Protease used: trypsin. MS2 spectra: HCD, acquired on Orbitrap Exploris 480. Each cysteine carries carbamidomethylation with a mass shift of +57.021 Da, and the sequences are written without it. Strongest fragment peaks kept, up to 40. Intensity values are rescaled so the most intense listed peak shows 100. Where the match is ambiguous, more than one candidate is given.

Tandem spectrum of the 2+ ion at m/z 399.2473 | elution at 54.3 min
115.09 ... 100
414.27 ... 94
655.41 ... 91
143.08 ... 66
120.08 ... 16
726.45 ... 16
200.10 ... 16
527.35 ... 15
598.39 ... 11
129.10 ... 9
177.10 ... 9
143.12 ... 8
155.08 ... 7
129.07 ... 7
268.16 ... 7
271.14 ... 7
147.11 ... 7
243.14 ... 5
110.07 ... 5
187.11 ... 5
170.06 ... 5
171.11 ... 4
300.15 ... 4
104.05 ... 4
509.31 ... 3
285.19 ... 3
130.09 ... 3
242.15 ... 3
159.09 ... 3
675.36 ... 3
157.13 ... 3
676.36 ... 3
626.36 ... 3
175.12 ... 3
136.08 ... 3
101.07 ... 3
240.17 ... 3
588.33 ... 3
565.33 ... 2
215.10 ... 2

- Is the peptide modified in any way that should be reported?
  The answer is no.

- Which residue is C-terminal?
  Lysine, i.e. K.

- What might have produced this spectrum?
  AAGAIPGIK (prob. 0.99)

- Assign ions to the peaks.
    101.07 internal AG-CO
  115.09 a2
  129.07 internal AG
  129.10 y1-H2O
  130.09 y1-NH3
  143.08 b2
  143.12 internal GI-CO
  147.11 y1
  155.08 internal PG
  171.11 internal GI
  200.10 b3
  242.15 internal GAI
  243.14 a4
  268.16 internal IPG
  271.14 b4
  414.27 y4
  527.35 y5
  598.39 y6
  655.41 y7
  726.45 y8

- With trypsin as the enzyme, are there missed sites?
  Count: 0.

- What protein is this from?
  Fructose-bisphosphate aldolase (RL4012, Q1MC30, Rhizobium johnstonii), residues 80 to 88; the same sequence is also encoded elsewhere (other genes: 13).

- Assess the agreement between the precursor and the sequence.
  Theory gives m/z 399.2476; the error is then -0.8 ppm.

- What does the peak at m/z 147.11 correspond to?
  Identity of m/z 147.11: y1 - the last residue (K), charge 1+.